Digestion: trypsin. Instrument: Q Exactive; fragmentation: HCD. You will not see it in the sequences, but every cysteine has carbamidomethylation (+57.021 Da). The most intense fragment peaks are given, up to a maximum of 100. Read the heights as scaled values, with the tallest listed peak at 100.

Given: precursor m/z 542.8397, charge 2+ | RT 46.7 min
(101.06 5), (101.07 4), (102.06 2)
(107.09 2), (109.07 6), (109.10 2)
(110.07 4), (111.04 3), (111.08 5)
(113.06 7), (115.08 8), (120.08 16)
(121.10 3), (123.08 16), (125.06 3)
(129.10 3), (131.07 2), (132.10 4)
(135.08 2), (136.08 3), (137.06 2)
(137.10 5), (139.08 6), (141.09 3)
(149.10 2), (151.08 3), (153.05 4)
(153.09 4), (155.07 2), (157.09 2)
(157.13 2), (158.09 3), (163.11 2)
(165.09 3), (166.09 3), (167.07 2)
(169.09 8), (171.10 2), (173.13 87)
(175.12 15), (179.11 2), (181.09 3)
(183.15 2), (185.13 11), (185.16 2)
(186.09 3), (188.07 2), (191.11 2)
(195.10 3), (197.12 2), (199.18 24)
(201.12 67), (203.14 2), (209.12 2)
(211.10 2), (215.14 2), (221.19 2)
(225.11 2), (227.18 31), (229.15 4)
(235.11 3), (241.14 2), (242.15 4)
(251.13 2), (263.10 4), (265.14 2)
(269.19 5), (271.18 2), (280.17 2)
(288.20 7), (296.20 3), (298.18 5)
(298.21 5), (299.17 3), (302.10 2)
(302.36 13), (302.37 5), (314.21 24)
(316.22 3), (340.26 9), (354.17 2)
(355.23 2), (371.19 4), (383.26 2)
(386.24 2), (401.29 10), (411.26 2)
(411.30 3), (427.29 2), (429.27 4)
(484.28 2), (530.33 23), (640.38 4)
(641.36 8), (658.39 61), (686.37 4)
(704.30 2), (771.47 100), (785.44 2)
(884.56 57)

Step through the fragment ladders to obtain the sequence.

The precursor ion (m/z 542.8397, charge 2+) has a neutral mass of 1083.665 Da.

Take water plus a proton (19.018) as the start and read the y series from the C-terminus:
y1 175.12: +156.10 = R
y2 288.20: +113.08 = L/I
y3 401.29: +113.09 = L/I
y4 530.33: +129.04 = E
y5 658.39: +128.06 = Q
y6 771.47: +113.08 = L/I
y7 884.56: +113.09 = L/I
Gap between the last y ion and the whole peptide (MH+): 200.11 = possibly L/I + S, or T + V (order not shown)

b series, read from the N-terminus, starting from a proton (1.007):
b2 201.12: +200.11 = possibly L/I + S, or T + V (order not shown)
b3 314.21: +113.09 = L/I
b4 427.29: +113.08 = L/I

The steps fix <200.11>LLQELLR, where a mass stands for residues that they leave open. Each L may be isoleucine.

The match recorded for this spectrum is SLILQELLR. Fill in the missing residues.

SL accounts for the 200.11 gap (calc. 200.116).
Peptide mass: 1083.665 Da (calculated).

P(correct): 99%
What each peak is: [(175.12, "y1+"), (288.20, "y2+"), (401.29, "y3+"), (530.33, "y4+"), (658.39, "y5+"), (771.47, "y6+"), (386.24, "y6++"), (884.56, "y7+"), (201.12, "b2+"), (314.21, "b3+"), (427.29, "b4+"), (158.09, "y1-NH3+"), (271.18, "y2-NH3+"), (640.38, "y5-H2O+"), (641.36, "y5-NH3+"), (296.20, "b3-H2O+"), (173.13, "a2+"), (199.18, "LI-CO internal"), (227.18, "LI internal"), (242.15, "LQ internal"), (340.26, "LIL internal"), (355.23, "ILQ internal"), (371.19, "LQE internal"), (484.28, "ILQE internal"), (101.07, "imm Q"), (102.06, "imm E")]